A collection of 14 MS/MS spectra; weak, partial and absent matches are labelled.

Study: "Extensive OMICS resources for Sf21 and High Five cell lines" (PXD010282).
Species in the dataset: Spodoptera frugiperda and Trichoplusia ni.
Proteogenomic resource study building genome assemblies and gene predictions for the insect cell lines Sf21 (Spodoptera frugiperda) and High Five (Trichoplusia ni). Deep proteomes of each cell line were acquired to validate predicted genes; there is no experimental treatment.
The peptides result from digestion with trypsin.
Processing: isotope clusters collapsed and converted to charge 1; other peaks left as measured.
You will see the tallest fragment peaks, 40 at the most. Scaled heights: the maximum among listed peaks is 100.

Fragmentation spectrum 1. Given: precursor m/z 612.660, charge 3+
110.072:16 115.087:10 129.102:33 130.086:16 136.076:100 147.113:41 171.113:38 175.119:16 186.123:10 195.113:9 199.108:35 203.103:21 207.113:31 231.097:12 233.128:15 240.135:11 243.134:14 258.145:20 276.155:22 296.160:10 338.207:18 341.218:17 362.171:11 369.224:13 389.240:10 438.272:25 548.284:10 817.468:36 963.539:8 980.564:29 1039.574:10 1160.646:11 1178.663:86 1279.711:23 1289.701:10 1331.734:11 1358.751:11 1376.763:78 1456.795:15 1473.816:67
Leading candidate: TPYPPTPTPSLSARPPR picked at isotope +1
Estimated probability: 90%
Interpreted peaks:
110.072 16 ?
115.087 10 ?
129.102 33 ?
130.086 16 ?
136.076 100 imm. Y
147.113 41 ?
171.113 38 a2
175.119 16 y1
186.123 10 ?
195.113 9 internal PP
199.108 35 b2
203.103 21 ?
207.113 31 ?
231.097 12 ?
233.128 15 ?
240.135 11 ?
243.134 14 ?
258.145 20 ?
276.155 22 ?
296.160 10 internal PPT
338.207 18 ?
341.218 17 ?
362.171 11 b3
369.224 13 y3
389.240 10 ?
438.272 25 ?
548.284 10 ?
817.468 36 ?
963.539 8 y9-NH3
980.564 29 y9
1039.574 10 ?
1160.646 11 y11-H2O
1178.663 86 y11
1279.711 23 y12
1289.701 10 ?
1331.734 11 ?
1358.751 11 y13-H2O
1376.763 78 y13
1456.795 15 y14-NH3
1473.816 67 y14

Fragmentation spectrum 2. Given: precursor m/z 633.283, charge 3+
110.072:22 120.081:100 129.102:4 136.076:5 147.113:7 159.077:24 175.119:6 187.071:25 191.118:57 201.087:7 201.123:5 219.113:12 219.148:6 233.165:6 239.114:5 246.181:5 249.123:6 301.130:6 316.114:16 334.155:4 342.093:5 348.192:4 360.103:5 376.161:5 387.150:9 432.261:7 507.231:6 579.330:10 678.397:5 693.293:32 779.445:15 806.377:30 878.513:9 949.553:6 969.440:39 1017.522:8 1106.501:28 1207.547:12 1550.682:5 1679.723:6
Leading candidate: AFEDDLTHYLGENW(+31.99)R
Estimated probability: 90%
Interpreted peaks:
110.072 22 imm. H
120.081 100 imm. F
129.102 4 ?
136.076 5 imm. Y
147.113 7 ?
159.077 24 internal GE-CO
175.119 6 y1
187.071 25 internal GE
191.118 57 a2
201.087 7 ?
201.123 5 ?
219.113 12 b2
219.148 6 ?
233.165 6 ?
239.114 5 internal TH
246.181 5 ?
249.123 6 ?
301.130 6 internal HY
316.114 16 ?
334.155 4 ?
342.093 5 internal EDD-H2O
348.192 4 ?
360.103 5 internal EDD
376.161 5 y2-NH3
387.150 9 ?
432.261 7 ?
507.231 6 y3
579.330 10 ?
678.397 5 ?
693.293 32 y5
779.445 15 ?
806.377 30 y6
878.513 9 ?
949.553 6 ?
969.440 39 y7
1017.522 8 ?
1106.501 28 y8
1207.547 12 y9
1550.682 5 y12
1679.723 6 y13

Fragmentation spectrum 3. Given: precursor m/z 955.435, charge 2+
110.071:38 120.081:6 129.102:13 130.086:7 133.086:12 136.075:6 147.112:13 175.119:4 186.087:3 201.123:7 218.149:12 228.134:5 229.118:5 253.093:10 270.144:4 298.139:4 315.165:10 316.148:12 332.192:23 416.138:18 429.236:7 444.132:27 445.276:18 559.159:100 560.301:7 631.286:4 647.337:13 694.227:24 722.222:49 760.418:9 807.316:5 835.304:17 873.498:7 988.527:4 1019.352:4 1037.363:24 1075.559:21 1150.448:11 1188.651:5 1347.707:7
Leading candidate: C(+39.99)YHDYISDILSDINAK
Estimated probability: 70%
Other candidates: something else (30%)
Interpreted peaks:
110.071 38 imm. H
120.081 6 ?
129.102 13 y1-H2O
130.086 7 y1-NH3
133.086 12 ?
136.075 6 imm. Y
147.112 13 y1
175.119 4 ?
186.087 3 internal NA
201.123 7 y2-NH3
218.149 12 y2
228.134 5 internal IN
229.118 5 internal DI
253.093 10 internal HD
270.144 4 ?
298.139 4 internal ISD-H2O
315.165 10 y3-NH3
316.148 12 internal ISD
332.192 23 y3
416.138 18 a3
429.236 7 internal ISDI
444.132 27 b3
445.276 18 y4
559.159 100 b4
560.301 7 y5
631.286 4 ?
647.337 13 y6
694.227 24 a5
722.222 49 b5
760.418 9 y7
807.316 5 a6
835.304 17 b6
873.498 7 y8
988.527 4 y9
1019.352 4 b8-H2O
1037.363 24 b8
1075.559 21 y10
1150.448 11 b9
1188.651 5 y11
1347.707 7 ?

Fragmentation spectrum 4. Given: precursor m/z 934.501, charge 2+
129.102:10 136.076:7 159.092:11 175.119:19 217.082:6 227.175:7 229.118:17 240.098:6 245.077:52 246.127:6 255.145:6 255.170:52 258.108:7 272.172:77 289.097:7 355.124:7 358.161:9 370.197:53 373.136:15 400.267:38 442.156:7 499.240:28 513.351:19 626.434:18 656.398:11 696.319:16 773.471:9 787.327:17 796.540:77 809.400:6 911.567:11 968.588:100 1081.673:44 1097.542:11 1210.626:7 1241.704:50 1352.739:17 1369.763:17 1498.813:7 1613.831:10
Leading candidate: (+27.99)-IIDEQC(+57.02)IGDGLLLKPR
Estimated probability: 90%
Interpreted peaks:
129.102 10 ?
136.076 7 ?
159.092 11 ?
175.119 19 y1
217.082 6 internal DE-CO
227.175 7 a2
229.118 17 internal ID
240.098 6 internal EQ-H2O
245.077 52 internal DE
246.127 6 ?
255.145 6 y2-NH3
255.170 52 b2
258.108 7 internal EQ
272.172 77 y2
289.097 7 internal QC(+57.02)
355.124 7 internal DEQ-H2O
358.161 9 internal IDE
370.197 53 b3
373.136 15 internal DEQ
400.267 38 y3
442.156 7 ?
499.240 28 b4
513.351 19 y4
626.434 18 y5
656.398 11 ?
696.319 16 ?
773.471 9 ?
787.327 17 b6
796.540 77 y7
809.400 6 ?
911.567 11 y8
968.588 100 y9
1081.673 44 y10
1097.542 11 ?
1210.626 7 ?
1241.704 50 y11
1352.739 17 y12-NH3
1369.763 17 y12
1498.813 7 y13
1613.831 10 y14

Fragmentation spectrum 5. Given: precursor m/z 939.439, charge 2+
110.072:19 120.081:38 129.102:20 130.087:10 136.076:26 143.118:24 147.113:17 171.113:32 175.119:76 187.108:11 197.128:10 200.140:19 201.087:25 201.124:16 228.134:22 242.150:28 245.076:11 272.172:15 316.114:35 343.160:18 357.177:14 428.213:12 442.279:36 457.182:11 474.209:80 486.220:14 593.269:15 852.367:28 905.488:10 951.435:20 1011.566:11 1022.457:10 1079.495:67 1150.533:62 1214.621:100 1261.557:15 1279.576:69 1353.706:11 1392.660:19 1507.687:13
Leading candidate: GLAEDIEAGAVC(+57.02)VTW(+15.99)DR
Estimated probability: 70%
Other candidates: something else (30%)
Interpreted peaks:
110.072 19 ?
120.081 38 ?
129.102 20 ?
130.087 10 ?
136.076 26 ?
143.118 24 a2
147.113 17 ?
171.113 32 b2
175.119 76 y1
187.108 11 ?
197.128 10 ?
200.140 19 ?
201.087 25 internal AE
201.124 16 internal VT
228.134 22 internal GAV
242.150 28 b3
245.076 11 internal ED
272.172 15 ?
316.114 35 internal AED
343.160 18 ?
357.177 14 ?
428.213 12 ?
442.279 36 ?
457.182 11 ?
474.209 80 y3-H2O
486.220 14 b5
593.269 15 y4
852.367 28 y6
905.488 10 ?
951.435 20 y7
1011.566 11 ?
1022.457 10 ?
1079.495 67 y9
1150.533 62 y10
1214.621 100 ?
1261.557 15 y11-H2O
1279.576 69 y11
1353.706 11 ?
1392.660 19 y12
1507.687 13 y13

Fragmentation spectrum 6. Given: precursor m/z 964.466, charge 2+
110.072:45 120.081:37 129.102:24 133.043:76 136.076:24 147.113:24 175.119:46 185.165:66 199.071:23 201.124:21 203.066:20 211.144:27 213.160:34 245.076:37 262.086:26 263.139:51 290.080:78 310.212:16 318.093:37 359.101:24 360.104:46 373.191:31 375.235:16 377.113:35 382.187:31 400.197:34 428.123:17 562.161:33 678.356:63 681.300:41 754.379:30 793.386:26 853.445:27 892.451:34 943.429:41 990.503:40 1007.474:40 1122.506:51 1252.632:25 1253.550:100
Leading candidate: LVC(+57.02)ESSPLVWEEVHPF
Estimated probability: 90%
Interpreted peaks:
110.072 45 imm. H
120.081 37 imm. F
129.102 24 ?
133.043 76 imm. C(cam)
136.076 24 ?
147.113 24 ?
175.119 46 ?
185.165 66 a2
199.071 23 ?
201.124 21 ?
203.066 20 ?
211.144 27 ?
213.160 34 b2
245.076 37 ?
262.086 26 ?
263.139 51 y2
290.080 78 ?
310.212 16 internal PLV
318.093 37 ?
359.101 24 internal C(+57.02)ES-H2O
360.104 46 ?
373.191 31 b3
375.235 16 ?
377.113 35 internal C(+57.02)ES
382.187 31 y3-H2O
400.197 34 y3
428.123 17 ?
562.161 33 ?
678.356 63 ?
681.300 41 ?
754.379 30 internal PLVWEE
793.386 26 ?
853.445 27 ?
892.451 34 ?
943.429 41 y7
990.503 40 ?
1007.474 40 ?
1122.506 51 ?
1252.632 25 y10
1253.550 100 ?

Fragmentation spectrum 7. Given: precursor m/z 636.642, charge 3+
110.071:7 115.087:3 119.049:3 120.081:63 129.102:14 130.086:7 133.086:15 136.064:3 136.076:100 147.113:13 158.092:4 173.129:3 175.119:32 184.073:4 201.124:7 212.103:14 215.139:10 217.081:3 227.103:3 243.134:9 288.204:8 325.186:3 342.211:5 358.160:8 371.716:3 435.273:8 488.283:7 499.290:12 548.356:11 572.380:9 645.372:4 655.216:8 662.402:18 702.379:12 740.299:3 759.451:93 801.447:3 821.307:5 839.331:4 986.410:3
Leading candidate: DESIEGLAFYPNLFLR, carrying an aluminium ion in place of three protons (+23.958 Da) at an undetermined site
Estimated probability: 90%
Interpreted peaks:
110.071 7 ?
115.087 3 ?
119.049 3 ?
120.081 63 imm. F
129.102 14 ?
130.086 7 ?
133.086 15 ?
136.064 3 ?
136.076 100 imm. Y
147.113 13 ?
158.092 4 y1-NH3
173.129 3 internal SI-CO
175.119 32 y1
184.073 4 ?
201.124 7 internal SI
212.103 14 internal PN
215.139 10 ?
217.081 3 a2
227.103 3 ?
243.134 9 ?
288.204 8 y2
325.186 3 internal PNL
342.211 5 ?
358.160 8 ?
371.716 3 y6-NH3(2+)
435.273 8 y3
488.283 7 ?
499.290 12 ?
548.356 11 y4
572.380 9 ?
645.372 4 y5-NH3
655.216 8 b6
662.402 18 y5
702.379 12 ?
740.299 3 ?
759.451 93 y6
801.447 3 ?
821.307 5 ?
839.331 4 b8
986.410 3 b9

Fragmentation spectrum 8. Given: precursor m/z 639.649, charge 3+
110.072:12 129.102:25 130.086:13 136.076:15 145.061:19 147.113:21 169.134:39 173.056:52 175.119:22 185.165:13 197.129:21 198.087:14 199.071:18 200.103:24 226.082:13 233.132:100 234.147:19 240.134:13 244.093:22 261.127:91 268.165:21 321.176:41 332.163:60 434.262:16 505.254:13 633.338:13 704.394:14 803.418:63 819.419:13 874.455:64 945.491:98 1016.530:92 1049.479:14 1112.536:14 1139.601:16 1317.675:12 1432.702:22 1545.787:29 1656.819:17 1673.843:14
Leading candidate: N(+0.98)GAQIDRVDGADAAQISSK
Estimated probability: 95%
Interpreted peaks:
110.072 12 ?
129.102 25 y1-H2O
130.086 13 y1-NH3
136.076 15 ?
145.061 19 a2
147.113 21 y1
169.134 39 ?
173.056 52 b2
175.119 22 ?
185.165 13 ?
197.129 21 ?
198.087 14 ?
199.071 18 ?
200.103 24 ?
226.082 13 b3-H2O
233.132 100 ?
234.147 19 y2
240.134 13 ?
244.093 22 b3
261.127 91 ?
268.165 21 ?
321.176 41 y3
332.163 60 ?
434.262 16 y4
505.254 13 ?
633.338 13 ?
704.394 14 y7
803.418 63 ?
819.419 13 y8
874.455 64 ?
945.491 98 ?
1016.530 92 ?
1049.479 14 ?
1112.536 14 ?
1139.601 16 ?
1317.675 12 y13
1432.702 22 y14
1545.787 29 y15
1656.819 17 y16-NH3
1673.843 14 y16

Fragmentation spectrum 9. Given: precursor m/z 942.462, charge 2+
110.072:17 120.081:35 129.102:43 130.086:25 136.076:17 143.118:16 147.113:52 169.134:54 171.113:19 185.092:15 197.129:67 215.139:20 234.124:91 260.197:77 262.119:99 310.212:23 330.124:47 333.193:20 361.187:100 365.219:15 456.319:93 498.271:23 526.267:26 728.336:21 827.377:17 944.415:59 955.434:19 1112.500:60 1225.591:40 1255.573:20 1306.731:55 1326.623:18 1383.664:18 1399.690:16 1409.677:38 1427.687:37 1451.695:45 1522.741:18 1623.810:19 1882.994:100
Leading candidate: NFVAPVNSVQFMSEWK picked at isotope +1
Estimated probability: 99%
Interpreted peaks:
110.072 17 ?
120.081 35 imm. F
129.102 43 y1-H2O
130.086 25 y1-NH3
136.076 17 ?
143.118 16 ?
147.113 52 y1
169.134 54 ?
171.113 19 ?
185.092 15 ?
197.129 67 ?
215.139 20 ?
234.124 91 a2
260.197 77 ?
262.119 99 b2
310.212 23 ?
330.124 47 ?
333.193 20 y2
361.187 100 b3
365.219 15 ?
456.319 93 ?
498.271 23 ?
526.267 26 ?
728.336 21 ?
827.377 17 y6
944.415 59 ?
955.434 19 y7
1112.500 60 ?
1225.591 40 ?
1255.573 20 y10
1306.731 55 ?
1326.623 18 ?
1383.664 18 ?
1399.690 16 ?
1409.677 38 ?
1427.687 37 ?
1451.695 45 y12
1522.741 18 y13
1623.810 19 ?
1882.994 100 ?

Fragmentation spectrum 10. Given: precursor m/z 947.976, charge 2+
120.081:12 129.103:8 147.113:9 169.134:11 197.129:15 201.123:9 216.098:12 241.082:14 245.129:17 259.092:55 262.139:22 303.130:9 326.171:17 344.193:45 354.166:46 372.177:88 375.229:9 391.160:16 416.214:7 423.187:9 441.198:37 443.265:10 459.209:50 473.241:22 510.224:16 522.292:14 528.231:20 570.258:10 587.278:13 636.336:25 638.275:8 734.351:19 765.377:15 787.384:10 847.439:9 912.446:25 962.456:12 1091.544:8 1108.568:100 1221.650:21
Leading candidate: (+27.99)-ETLSSQLPVFENFLDK
Estimated probability: 90%
Interpreted peaks:
120.081 12 imm. F
129.103 8 y1-H2O
147.113 9 y1
169.134 11 internal PV-CO
197.129 15 internal PV
201.123 9 internal LS
216.098 12 internal SQ
241.082 14 b2-H2O
245.129 17 ?
259.092 55 b2
262.139 22 y2
303.130 9 internal SSQ
326.171 17 ?
344.193 45 ?
354.166 46 b3-H2O
372.177 88 b3
375.229 9 ?
391.160 16 internal FEN
416.214 7 internal LSSQ
423.187 9 ?
441.198 37 b4-H2O
443.265 10 ?
459.209 50 b4
473.241 22 internal PVFE
510.224 16 ?
522.292 14 y4
528.231 20 b5-H2O
570.258 10 ?
587.278 13 internal PVFEN
636.336 25 y5
638.275 8 ?
734.351 19 internal PVFENF
765.377 15 y6
787.384 10 b7
847.439 9 ?
912.446 25 y7
962.456 12 ?
1091.544 8 y9-NH3
1108.568 100 y9
1221.650 21 y10

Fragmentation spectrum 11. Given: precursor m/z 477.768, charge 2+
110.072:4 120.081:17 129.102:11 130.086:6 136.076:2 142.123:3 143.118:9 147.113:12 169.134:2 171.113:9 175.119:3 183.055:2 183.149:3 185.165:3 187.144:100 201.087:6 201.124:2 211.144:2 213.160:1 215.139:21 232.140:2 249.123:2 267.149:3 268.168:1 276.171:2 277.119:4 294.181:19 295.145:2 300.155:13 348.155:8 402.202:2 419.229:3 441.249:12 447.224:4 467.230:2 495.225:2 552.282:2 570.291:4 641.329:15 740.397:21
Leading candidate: TLAVEFFK
Estimated probability: 98%
Interpreted peaks:
110.072 4 ?
120.081 17 imm. F
129.102 11 y1-H2O
130.086 6 y1-NH3
136.076 2 ?
142.123 3 ?
143.118 9 internal AV-CO
147.113 12 y1
169.134 2 ?
171.113 9 internal AV
175.119 3 ?
183.055 2 ?
183.149 3 ?
185.165 3 ?
187.144 100 a2
201.087 6 ?
201.124 2 ?
211.144 2 ?
213.160 1 ?
215.139 21 b2
232.140 2 ?
249.123 2 internal EF-CO
267.149 3 internal FF-CO
268.168 1 b3-H2O
276.171 2 y2-H2O
277.119 4 internal EF
294.181 19 y2
295.145 2 internal FF
300.155 13 internal AVE
348.155 8 ?
402.202 2 ?
419.229 3 ?
441.249 12 y3
447.224 4 internal AVEF
467.230 2 ?
495.225 2 ?
552.282 2 y4-H2O
570.291 4 y4
641.329 15 ?
740.397 21 y6

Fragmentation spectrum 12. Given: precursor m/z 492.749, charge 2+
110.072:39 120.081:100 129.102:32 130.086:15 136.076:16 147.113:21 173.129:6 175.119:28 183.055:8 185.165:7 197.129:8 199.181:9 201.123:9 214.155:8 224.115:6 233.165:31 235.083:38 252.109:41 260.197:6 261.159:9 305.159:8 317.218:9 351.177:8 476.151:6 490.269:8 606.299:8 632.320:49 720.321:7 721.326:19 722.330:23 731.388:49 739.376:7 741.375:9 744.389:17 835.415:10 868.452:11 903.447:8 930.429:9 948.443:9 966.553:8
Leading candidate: NHVYFFR picked at isotope +2
Estimated probability: 90%
Interpreted peaks:
110.072 39 imm. H
120.081 100 imm. F
129.102 32 ?
130.086 15 ?
136.076 16 imm. Y
147.113 21 ?
173.129 6 ?
175.119 28 y1
183.055 8 ?
185.165 7 ?
197.129 8 ?
199.181 9 ?
201.123 9 ?
214.155 8 ?
224.115 6 a2
233.165 31 ?
235.083 38 b2-NH3
252.109 41 b2
260.197 6 ?
261.159 9 ?
305.159 8 y2-NH3
317.218 9 ?
351.177 8 b3
476.151 6 ?
490.269 8 ?
606.299 8 ?
632.320 49 y4
720.321 7 ?
721.326 19 ?
722.330 23 ?
731.388 49 y5
739.376 7 ?
741.375 9 ?
744.389 17 ?
835.415 10 ?
868.452 11 y6
903.447 8 ?
930.429 9 ?
948.443 9 ?
966.553 8 ?

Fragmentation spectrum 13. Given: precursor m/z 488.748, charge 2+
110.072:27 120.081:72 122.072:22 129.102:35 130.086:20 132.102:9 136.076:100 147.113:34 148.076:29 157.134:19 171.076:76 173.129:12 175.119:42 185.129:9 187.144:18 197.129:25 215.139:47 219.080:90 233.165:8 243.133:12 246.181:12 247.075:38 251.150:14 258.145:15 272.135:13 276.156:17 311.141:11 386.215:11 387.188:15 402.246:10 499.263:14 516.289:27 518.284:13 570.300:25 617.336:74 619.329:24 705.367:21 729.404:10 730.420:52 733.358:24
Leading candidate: DMLTNLNR
Estimated probability: 50%
Other candidates: MDITNLNR (50%)
The evidence is split between these peptides.
Interpreted peaks for the first candidate:
110.072 27 ?
120.081 72 ?
122.072 22 ?
129.102 35 ?
130.086 20 ?
132.102 9 ?
136.076 100 ?
147.113 34 ?
148.076 29 ?
157.134 19 ?
171.076 76 ?
173.129 12 ?
175.119 42 y1
185.129 9 ?
187.144 18 ?
197.129 25 ?
215.139 47 ?
219.080 90 a2
233.165 8 ?
243.133 12 ?
246.181 12 ?
247.075 38 b2
251.150 14 ?
258.145 15 ?
272.135 13 y2-NH3
276.156 17 ?
311.141 11 ?
386.215 11 ?
387.188 15 ?
402.246 10 y3
499.263 14 y4-NH3
516.289 27 y4
518.284 13 ?
570.300 25 ?
617.336 74 y5
619.329 24 ?
705.367 21 ?
729.404 10 ?
730.420 52 y6
733.358 24 ?

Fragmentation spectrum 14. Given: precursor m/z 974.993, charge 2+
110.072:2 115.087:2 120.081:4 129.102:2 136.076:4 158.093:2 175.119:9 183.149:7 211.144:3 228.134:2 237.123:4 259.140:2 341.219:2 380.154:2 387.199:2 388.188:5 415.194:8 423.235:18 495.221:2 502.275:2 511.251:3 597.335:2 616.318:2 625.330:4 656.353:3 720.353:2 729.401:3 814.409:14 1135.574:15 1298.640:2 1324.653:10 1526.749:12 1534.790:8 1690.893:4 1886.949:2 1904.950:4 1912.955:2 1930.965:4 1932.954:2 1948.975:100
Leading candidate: (+27.99)-TERPIPNALDYIDFTR
Estimated probability: 35%
Other candidates: something else (65%)
Interpreted peaks:
110.072 2 ?
115.087 2 ?
120.081 4 imm. F
129.102 2 ?
136.076 4 imm. Y
158.093 2 y1-NH3
175.119 9 y1
183.149 7 internal PI-CO
211.144 3 internal PI
228.134 2 ?
237.123 4 ?
259.140 2 y2-NH3
341.219 2 ?
380.154 2 ?
387.199 2 a3
388.188 5 ?
415.194 8 b3
423.235 18 y3
495.221 2 b4-NH3
502.275 2 ?
511.251 3 internal PNALD
597.335 2 a5
616.318 2 ?
625.330 4 b5
656.353 3 ?
720.353 2 ?
729.401 3 ?
814.409 14 y6
1135.574 15 b10
1298.640 2 b11
1324.653 10 y11
1526.749 12 b13
1534.790 8 y13
1690.893 4 y14
1886.949 2 ?
1904.950 4 ?
1912.955 2 ?
1930.965 4 ?
1932.954 2 ?
1948.975 100 p